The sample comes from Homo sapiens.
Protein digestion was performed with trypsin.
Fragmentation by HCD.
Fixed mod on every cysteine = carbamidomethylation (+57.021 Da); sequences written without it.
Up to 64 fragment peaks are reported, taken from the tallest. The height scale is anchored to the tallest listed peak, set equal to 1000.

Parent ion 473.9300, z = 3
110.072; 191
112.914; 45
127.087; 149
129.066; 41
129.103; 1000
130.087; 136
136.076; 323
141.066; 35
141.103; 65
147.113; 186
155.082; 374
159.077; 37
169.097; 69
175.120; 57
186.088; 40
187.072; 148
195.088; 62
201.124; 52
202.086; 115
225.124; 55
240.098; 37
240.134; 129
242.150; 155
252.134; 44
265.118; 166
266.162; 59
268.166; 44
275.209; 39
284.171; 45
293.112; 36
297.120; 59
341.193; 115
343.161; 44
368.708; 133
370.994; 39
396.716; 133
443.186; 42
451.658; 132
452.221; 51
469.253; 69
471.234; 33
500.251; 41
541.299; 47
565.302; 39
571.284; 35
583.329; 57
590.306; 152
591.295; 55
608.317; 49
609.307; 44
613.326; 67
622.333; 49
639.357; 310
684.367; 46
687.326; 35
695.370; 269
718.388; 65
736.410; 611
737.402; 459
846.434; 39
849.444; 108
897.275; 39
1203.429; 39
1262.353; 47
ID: IKGEQGAPGLQGHK
Est. probability: 99%
Elemental formula: C61H102N20O19
Precursor mass error: +3.6 ppm
Intensity explained: 44%
Protein: Macrophage receptor MARCO (MARCO, Q9UEW3)
Protein positions: 146-159
Organism: Homo sapiens
Observed mass: 1418.768 Da
Annotated peaks: 147.11 is y1 | 284.17 is y2 | 341.19 is y3 | 469.25 is y4 | 639.36 is y6 | 736.41 is y7 | 368.71 is y7^2+ | 613.33 is b6 | 684.37 is b7 | 129.10 is y1-H2O | 130.09 is y1-NH3 | 266.16 is y2-H2O | 452.22 is y4-NH3 | 622.33 is y6-NH3 | 141.10 is b3-H2O^2+ | 268.17 is PGL internal | 590.31 is PGLQGH internal | 110.07 is Imm-H